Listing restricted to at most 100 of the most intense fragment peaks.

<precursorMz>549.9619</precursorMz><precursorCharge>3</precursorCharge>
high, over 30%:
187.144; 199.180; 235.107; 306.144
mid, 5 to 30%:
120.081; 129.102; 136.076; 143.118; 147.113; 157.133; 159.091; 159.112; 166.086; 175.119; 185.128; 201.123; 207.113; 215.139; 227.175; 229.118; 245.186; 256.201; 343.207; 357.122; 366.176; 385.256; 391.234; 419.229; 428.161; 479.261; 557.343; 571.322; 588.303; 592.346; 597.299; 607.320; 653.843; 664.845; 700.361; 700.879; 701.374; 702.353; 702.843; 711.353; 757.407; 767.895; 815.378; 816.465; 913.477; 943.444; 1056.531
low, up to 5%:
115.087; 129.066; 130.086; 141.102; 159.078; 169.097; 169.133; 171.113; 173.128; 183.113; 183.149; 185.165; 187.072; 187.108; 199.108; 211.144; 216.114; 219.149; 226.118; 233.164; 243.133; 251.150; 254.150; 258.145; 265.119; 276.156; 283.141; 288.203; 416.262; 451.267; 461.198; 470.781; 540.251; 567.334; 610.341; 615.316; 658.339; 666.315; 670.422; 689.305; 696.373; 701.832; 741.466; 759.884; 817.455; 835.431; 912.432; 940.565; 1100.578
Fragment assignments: y1 at 175.119, y2 at 288.203, y3 at 385.256, y5 at 571.322, y6 at 700.361, y8 at 943.444, y9 at 1056.531, y10++ at 597.299, y11++ at 653.843, y12++ at 711.353, y13++ at 767.895, b2 at 227.175, b5 at 592.346, y12-H2O++ at 702.353, y12-NH3++ at 702.843, b7-NH3 at 816.465, a2 at 199.180, int. DLH at 366.176, int. LDLH at 479.261
Best hit: LLDLHLQDEGEPLR (0.99)
Explained intensity: 26% | Precursor neutral mass: 1646.864 Da | Order not fixed by the main ion series: Q7-D8, G10-E11

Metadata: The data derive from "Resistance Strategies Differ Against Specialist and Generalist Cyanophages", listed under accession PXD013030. The sample: organism: Synechococcus; treatment: cyanophage infection. The digestion used trypsin. Mass spectrometer: Q Exactive. Fragmentation method: HCD.